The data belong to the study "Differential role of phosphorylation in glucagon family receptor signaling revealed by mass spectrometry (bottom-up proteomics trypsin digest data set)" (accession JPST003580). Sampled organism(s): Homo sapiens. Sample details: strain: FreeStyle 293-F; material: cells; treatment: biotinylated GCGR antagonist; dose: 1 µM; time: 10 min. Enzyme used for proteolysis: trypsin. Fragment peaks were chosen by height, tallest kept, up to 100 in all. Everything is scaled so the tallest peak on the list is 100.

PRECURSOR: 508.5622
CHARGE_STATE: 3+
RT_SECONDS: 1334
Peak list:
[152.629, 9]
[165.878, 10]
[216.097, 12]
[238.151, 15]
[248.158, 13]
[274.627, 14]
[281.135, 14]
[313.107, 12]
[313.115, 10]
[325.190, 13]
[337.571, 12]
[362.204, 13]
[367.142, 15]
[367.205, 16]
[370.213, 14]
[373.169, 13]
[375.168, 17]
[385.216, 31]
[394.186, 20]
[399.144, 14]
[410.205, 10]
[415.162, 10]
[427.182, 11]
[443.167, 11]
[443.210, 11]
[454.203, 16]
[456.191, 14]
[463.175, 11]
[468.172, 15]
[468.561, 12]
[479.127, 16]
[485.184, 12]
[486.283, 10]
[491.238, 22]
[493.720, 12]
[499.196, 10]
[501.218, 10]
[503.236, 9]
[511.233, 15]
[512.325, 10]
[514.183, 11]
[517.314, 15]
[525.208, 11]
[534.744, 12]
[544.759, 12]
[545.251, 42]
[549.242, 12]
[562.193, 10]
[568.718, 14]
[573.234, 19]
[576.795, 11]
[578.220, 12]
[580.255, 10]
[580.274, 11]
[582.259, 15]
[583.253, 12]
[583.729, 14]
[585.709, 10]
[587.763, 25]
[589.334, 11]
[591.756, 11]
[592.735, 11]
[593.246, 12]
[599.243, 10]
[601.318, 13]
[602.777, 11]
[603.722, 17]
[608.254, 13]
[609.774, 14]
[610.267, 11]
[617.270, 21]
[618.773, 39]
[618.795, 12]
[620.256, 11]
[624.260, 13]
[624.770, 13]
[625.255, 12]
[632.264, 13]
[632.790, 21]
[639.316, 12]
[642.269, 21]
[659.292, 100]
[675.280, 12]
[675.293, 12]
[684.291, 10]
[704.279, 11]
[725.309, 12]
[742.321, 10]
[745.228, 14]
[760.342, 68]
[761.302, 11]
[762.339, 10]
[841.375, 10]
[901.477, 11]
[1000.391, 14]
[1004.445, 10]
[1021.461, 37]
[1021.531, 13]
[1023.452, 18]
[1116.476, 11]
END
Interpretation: (+57.02)-VMSQNFTNC(+57.02)HTK (0.90)
Elemental formula: C62H98N20O21S2
Monoisotopic mass: 1522.6657 Da
Mass error: -0.6 ppm
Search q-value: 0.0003
Residues whose order the peaks leave open: T11-K12
Ion assignments: 248.158 is y2 | 367.205 is y3-H2O | 375.168 is b3 | 385.216 is y3 | 399.144 is int C(+57.02)HT | 454.203 is y7^2 | 503.236 is b4 | 511.233 is y8^2 | 545.251 is y4 | 609.774 is y10-H2O^2 | 610.267 is y10-NH3^2 | 617.270 is b5 | 618.773 is y10^2 | 642.269 is y5-NH3 | 659.292 is y5 | 675.293 is y11-H2O^2 | 684.291 is y11^2 | 742.321 is y6-H2O | 760.342 is y6 | 762.339 is parent^2 | 1004.445 is y8-NH3 | 1021.461 is y8